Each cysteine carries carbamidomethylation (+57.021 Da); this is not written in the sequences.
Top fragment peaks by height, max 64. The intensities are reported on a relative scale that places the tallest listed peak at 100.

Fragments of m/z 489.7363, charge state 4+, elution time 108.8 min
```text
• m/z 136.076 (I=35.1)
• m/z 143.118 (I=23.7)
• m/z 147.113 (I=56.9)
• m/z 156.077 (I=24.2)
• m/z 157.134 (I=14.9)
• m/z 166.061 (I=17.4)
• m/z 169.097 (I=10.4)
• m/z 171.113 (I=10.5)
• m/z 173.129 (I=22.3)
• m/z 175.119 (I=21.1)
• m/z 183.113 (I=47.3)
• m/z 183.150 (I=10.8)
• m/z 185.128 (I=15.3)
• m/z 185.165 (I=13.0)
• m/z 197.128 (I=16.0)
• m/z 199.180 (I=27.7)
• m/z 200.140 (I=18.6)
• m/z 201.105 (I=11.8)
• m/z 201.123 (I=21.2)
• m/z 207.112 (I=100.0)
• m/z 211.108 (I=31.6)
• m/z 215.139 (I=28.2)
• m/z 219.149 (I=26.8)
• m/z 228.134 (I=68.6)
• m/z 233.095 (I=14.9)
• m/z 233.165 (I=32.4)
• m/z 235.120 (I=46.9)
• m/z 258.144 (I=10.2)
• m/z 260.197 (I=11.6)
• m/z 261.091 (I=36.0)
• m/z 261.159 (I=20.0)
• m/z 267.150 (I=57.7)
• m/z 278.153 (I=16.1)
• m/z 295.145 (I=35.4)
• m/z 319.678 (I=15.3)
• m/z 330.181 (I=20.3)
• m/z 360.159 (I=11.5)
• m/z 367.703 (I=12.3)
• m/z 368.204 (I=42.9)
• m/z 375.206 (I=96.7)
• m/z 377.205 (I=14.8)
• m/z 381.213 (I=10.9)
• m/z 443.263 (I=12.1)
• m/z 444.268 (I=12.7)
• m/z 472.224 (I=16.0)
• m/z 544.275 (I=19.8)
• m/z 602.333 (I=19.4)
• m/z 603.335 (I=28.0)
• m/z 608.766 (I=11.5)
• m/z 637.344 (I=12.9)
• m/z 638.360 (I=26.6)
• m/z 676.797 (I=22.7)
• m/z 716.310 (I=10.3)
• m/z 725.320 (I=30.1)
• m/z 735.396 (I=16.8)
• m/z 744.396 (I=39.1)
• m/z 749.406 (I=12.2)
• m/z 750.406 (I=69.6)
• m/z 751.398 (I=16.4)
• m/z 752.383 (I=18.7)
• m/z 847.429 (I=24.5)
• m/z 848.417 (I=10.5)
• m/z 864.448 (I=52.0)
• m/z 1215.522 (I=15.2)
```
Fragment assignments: 147.11 is y1, 233.17 is a2, 261.16 is b2, 676.80 is y11++, 716.31 is y12-H2O++, 725.32 is y12++, 1215.52 is y10
Candidate: IFFVPHFDHN[+0.9840]CLSGHK [40%]

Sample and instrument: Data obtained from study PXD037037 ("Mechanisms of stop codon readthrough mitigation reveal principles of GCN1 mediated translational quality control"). Organisms in this study: Caenorhabditis elegans and Homo sapiens. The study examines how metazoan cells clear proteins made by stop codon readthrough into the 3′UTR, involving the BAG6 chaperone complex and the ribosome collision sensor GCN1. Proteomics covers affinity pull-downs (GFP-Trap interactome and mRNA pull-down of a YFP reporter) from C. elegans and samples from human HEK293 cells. Digestion protease: trypsin. Acquisition details: instrument Q Exactive HF, fragmentation HCD.